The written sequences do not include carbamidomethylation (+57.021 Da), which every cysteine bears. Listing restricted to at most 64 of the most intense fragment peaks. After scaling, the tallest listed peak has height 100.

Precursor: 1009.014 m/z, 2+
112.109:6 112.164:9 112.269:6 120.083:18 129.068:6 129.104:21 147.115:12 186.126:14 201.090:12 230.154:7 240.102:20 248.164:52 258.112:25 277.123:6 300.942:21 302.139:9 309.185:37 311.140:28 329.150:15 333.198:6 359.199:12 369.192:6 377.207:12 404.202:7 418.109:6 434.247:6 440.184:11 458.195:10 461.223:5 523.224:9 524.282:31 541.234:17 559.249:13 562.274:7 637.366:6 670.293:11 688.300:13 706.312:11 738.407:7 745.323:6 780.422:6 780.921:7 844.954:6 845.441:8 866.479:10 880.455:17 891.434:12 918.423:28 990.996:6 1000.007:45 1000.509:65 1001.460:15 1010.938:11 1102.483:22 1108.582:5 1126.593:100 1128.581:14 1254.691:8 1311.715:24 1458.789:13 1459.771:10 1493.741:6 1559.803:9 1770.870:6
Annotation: 147.115 (y1 +K); 248.164 (y2 +T); 377.207 (y3 +E); 524.282 (y4 +F); 637.366 (y5 +I); 738.407 (y6 +T); 866.479 (y8 +GA); 1126.593 (y10 +PY); 1254.691 (y11 +K); 1311.715 (y12 +G); 1458.789 (y13 +F); 780.422 (y14(2+) +T); 844.954 (y15(2+) +E); 880.455 (y16(2+) +A); 258.112 (b2 +EQ); 329.150 (b3 +A); 458.195 (b4 +E); 559.249 (b5 +T); 706.312 (b6 +F); 891.434 (b8 +GK); 1493.741 (b14); 129.104 (y1-H2O); 230.154 (y2-H2O); 359.199 (y3-H2O); 1108.582 (y10-H2O); 240.102 (b2-H2O); 311.140 (b3-H2O); 440.184 (b4-H2O); 541.234 (b5-H2O); 688.300 (b6-H2O); 745.323 (b7-H2O); 1000.007 (precursor-H2O(2+)); 1000.509 (precursor-NH3(2+)); 129.068 (int GA); 186.126 (int GK); 201.090 (int AE); 277.123 (int FE); 302.139 (int AET); 333.198 (int FGK); 434.247 (int TFGK); 120.083 (imm F); 780.921 (y14(2+) M+1)
Potential peptides:
- EQAETFGKPYGATIFETK, firm
Theoretical neutral mass: 2015.9840 Da
Share of listed intensity explained: 74%
Bond coverage: 14 of 17
Neutral mass: 2016.013 Da
Stretches of unproven order: E1-Q2, P9-Y10, G11-A12

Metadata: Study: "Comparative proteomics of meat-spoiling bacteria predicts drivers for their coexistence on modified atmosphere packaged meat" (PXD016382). Conditions of this sample: material: bacterial cells; medium: meat simulation medium; time: exponential growth phase. Proteolysis was carried out with trypsin. The peptide ions were fragmented by HCD; the mass spectrometer was Q Exactive HF-X.